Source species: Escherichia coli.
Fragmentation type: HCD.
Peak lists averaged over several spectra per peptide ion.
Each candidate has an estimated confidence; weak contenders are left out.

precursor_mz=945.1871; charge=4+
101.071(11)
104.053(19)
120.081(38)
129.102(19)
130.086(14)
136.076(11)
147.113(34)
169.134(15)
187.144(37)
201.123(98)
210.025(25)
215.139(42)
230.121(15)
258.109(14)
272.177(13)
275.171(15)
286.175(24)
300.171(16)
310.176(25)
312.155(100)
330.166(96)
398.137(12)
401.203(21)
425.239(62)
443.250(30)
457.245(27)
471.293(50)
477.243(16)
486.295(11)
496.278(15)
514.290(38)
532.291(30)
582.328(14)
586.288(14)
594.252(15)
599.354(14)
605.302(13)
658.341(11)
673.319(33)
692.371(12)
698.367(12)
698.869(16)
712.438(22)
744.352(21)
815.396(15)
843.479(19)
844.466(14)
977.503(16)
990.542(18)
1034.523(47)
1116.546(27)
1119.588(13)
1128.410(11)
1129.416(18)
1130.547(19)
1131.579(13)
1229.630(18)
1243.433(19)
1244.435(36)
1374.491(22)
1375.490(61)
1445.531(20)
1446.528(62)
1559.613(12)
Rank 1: YSM(+15.99)PVPMMNIIN(+0.98)GGEHADNN(+0.98)VDIQEFMIQPVGAK (0.25); YSM(+15.99)PVPMMN(+0.98)IIN(+0.98)GGEHADNNVDIQEFMIQPVGAK (0.25); YSM(+15.99)PVPMMNIIN(+0.98)GGEHADN(+0.98)NVDIQEFMIQPVGAK (0.20); YSM(+15.99)PVPMMN(+0.98)IINGGEHADNN(+0.98)VDIQEFMIQPVGAK (0.05); anything else (0.25)
Too few site-determining ions to place the modification firmly.
Identified fragments (first sequence): 201.123 -> y2-17, 471.293 -> y5, 120.081 -> imm. F, 147.113 -> y1, 712.438 -> y7, 129.102 -> y1-18, 104.053 -> imm. M, 843.479 -> y8, 1229.630 -> y11-18, 990.542 -> y9, 275.171 -> y3, 594.252 -> b5, 599.354 -> y6, 130.086 -> y1-17, 582.328 -> y6-17, 1119.588 -> y10, 398.137 -> b3, 136.076 -> imm. Y, 101.071 -> imm. Q